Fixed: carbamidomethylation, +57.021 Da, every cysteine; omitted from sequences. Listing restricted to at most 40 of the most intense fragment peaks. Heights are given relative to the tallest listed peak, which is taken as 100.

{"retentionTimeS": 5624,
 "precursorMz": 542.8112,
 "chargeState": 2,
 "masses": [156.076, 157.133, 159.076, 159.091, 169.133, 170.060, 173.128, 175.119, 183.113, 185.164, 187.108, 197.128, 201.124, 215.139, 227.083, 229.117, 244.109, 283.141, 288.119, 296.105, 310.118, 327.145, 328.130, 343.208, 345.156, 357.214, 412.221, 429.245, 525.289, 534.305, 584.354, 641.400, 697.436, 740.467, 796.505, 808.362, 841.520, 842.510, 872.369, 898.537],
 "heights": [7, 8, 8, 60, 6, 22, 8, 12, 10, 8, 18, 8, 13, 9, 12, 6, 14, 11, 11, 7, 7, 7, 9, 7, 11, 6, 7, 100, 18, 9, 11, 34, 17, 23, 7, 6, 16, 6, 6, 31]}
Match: WGTVVLPGQK - 0.99
Modified residues: none; Formula: C51H81N13O13; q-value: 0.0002; Taxon: Aquifex aeolicus; Measured neutral mass: 1083.608 Da
Labelled peaks: 159.076 [internal GT] | 159.091 [immonium W] | 173.128 [internal TV-CO] | 183.113 [internal TV-H2O] | 201.124 [internal TV] | 244.109 [b2] | 283.141 [internal PGQ] | 327.145 [b3-H2O] | 345.156 [b3] | 357.214 [internal GTVV] | 412.221 [y4-NH3] | 429.245 [y4] | 641.400 [y6] | 740.467 [y7] | 841.520 [y8] | 898.537 [y9]

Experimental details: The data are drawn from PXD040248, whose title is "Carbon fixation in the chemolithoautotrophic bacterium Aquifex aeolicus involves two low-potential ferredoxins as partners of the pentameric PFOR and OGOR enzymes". Material from Aquifex aeolicus was analysed. Recorded for this sample: strain: VF5; material: cells; medium: SME mineral medium with thiosulfate under H2/CO2; time: late exponential phase; extract: total protein extract (5% SDS), S-Trap digestion. Digestion: trypsin. Precursors were fragmented using HCD; instrument: Q Exactive.